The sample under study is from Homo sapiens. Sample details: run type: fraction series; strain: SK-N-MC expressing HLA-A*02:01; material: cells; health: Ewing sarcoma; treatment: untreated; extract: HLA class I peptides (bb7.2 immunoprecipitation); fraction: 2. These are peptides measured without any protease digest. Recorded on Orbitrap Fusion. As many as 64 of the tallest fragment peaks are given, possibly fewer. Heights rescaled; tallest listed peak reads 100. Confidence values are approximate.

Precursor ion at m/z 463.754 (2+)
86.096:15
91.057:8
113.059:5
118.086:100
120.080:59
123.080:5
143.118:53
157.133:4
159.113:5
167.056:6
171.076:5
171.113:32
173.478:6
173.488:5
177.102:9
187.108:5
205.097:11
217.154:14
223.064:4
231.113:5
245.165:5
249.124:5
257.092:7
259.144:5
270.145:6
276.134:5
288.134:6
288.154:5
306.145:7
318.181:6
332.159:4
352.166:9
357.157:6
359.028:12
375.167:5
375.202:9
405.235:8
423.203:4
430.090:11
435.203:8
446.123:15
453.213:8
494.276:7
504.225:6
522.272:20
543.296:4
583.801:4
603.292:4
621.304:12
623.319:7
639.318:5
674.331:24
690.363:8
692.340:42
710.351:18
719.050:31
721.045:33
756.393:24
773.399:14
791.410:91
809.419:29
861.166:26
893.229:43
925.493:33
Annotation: {"118.086": "y1 +V", "217.154": "y2 +V", "405.235": "y4 +TS", "756.393": "y7 +FGF", "171.113": "b2 +AV", "318.181": "b3 +F", "375.202": "b4 +G", "522.272": "b5 +F", "623.319": "b6 +T", "710.351": "b7 +S", "809.419": "b8 +V", "692.340": "b7-18", "791.410": "b8-18", "143.118": "a2", "494.276": "a5", "159.113": "internal-SV-28", "177.102": "internal-FG-28", "187.108": "internal-SV", "205.097": "internal-FG", "231.113": "internal-FT-18", "249.124": "internal-FT", "270.145": "internal-TSV-18", "288.134": "internal-GFT-18", "288.154": "internal-TSV", "306.145": "internal-GFT", "352.166": "internal-FGF", "453.213": "internal-FGFT", "120.080": "imm F"}
Sequence: AVFGFTSVV (0.98)
Modifications: none
Formula: C45H67N9O12
Calculated monoisotopic mass: 925.4909 Da
Explained intensity: 60%
Bonds covered: 7 of 8
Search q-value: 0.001
Organism: Homo sapiens
Residues whose order the peaks leave open: A1-V2